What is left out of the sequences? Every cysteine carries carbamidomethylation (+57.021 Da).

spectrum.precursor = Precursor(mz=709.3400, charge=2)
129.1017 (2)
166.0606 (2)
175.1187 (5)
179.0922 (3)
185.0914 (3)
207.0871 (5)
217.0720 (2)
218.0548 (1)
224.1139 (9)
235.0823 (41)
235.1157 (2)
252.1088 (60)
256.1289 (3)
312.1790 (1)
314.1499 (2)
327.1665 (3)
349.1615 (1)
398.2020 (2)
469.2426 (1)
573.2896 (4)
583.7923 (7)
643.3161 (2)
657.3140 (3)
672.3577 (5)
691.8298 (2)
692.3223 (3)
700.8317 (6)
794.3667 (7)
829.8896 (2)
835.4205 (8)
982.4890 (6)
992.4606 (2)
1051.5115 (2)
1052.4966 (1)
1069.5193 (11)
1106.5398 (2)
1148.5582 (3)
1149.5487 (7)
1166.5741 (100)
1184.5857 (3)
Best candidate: NHPSFYVFNHR
Certainty: very strong, 99%
Alternatives: none
Modifications: none | Elemental formula: C66H88N20O16 | Theoretical neutral mass: 1416.6687 Da | Bonds covered: 9 of 10 | From protein: ER membrane protein complex subunit 5 (MMGT1, Q8N4V1) | Residues: 86-96 | Organism: Homo sapiens | Neutral mass: 1416.665 Da
Labelled peaks: y1 (175.1187), internal PS (185.0914), a2 (224.1139), b2-NH3 (235.0823), b2 (252.1088), y2 (312.1790), b3 (349.1615), y4 (573.2896), y9 2+ (583.7923), y10-H2O 2+ (643.3161), y5 (672.3577), prec-NH3 2+ (700.8317), y6 (835.4205), y7 (982.4890), b8 (992.4606), y8-H2O (1051.5115), y8-NH3 (1052.4966), y8 (1069.5193), y9-H2O (1148.5582), y9-NH3 (1149.5487), y9 (1166.5741)

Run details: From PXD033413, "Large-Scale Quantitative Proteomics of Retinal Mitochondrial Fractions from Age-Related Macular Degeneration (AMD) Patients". Material from Homo sapiens was analysed. The sample: material: retinal pigment epithelium, organelle-enriched fraction; clinical group: no AMD (Minnesota Grading System stage 1). Digestion enzyme: trypsin. For these measurements the instrument was Orbitrap Fusion Lumos.